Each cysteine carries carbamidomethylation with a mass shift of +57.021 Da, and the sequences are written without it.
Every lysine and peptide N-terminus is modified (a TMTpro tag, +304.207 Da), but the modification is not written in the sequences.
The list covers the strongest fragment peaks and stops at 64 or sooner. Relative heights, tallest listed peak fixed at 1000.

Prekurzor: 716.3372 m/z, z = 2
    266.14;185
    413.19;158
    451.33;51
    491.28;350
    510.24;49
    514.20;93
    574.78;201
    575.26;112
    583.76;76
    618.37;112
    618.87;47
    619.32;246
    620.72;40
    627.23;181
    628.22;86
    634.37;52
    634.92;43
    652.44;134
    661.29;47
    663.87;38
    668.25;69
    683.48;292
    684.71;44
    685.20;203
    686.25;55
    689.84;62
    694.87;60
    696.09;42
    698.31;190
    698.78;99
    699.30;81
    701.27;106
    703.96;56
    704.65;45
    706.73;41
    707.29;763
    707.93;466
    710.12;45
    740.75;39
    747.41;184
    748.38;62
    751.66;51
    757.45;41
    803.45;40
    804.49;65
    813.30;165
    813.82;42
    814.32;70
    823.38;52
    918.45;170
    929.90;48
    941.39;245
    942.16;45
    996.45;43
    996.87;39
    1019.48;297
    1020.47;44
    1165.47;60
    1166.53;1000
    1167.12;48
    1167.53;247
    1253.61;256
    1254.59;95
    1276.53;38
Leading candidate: WQQGNTFSC (almost certain, 99%)
Elemental formula: C56[13C]7H91N15[15N]2O19S; Error: +1.8 ppm; Share of listed intensity explained: 56%; Cleavages seen: 8 of 8; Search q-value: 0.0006
Matched peaks: 266.14 (y2), 413.19 (y3), 491.28 (b1), 514.20 (y4), 619.32 (b2), 628.22 (y5), 668.25 (y6-NH3), 685.20 (y6), 686.25 (y6 isotope), 707.29 (p-H2O++), 747.41 (b3), 748.38 (b3 isotope), 804.49 (b4), 813.30 (y7), 918.45 (b5), 941.39 (y8), 1019.48 (b6), 1020.47 (b6 isotope), 1166.53 (b7), 1253.61 (b8), 1254.59 (b8 isotope)

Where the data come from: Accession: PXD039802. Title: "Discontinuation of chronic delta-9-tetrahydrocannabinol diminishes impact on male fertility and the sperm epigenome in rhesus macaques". Species sampled: Macaca mulatta. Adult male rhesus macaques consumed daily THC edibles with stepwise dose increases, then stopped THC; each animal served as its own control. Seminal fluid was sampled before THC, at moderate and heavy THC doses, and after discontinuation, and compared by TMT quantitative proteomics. The proteins had been digested by trypsin. Mass spectrometer: Orbitrap Fusion. MS2 resolution: low (0.5 m/z tolerance).